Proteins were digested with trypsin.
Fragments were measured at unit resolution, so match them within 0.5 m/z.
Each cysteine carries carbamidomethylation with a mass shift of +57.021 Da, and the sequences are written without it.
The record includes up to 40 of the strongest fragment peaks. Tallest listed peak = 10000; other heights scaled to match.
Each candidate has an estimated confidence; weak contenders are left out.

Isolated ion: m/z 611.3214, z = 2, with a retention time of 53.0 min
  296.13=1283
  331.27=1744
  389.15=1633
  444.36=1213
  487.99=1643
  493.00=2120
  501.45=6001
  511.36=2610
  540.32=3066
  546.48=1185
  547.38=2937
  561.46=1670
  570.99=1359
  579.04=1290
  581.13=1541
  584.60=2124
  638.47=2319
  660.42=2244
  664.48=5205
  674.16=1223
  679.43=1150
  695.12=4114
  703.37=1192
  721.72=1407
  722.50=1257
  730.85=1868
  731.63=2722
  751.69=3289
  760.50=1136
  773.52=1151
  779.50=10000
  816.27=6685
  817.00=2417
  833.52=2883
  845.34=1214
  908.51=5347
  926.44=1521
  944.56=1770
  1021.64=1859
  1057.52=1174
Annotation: {"y3": 331.27, "y4": 444.36, "y5": 501.45, "y6": 664.48, "y7": 779.50, "y8": 908.51, "y9": 1021.64, "y9^2": 511.36, "b3-H2O": 296.13, "b5-H2O": 540.32, "b6-H2O": 703.37, "b9-H2O": 944.56, "b10-H2O": 1057.52}
Candidate sequences: {"EALEDYGLAIK": "99%"}
Mods: none
Formula: C55H88N12O19
Calculated monoisotopic mass: 1220.6289 Da
Mass error: -0.5 ppm
Explained intensity: 43%
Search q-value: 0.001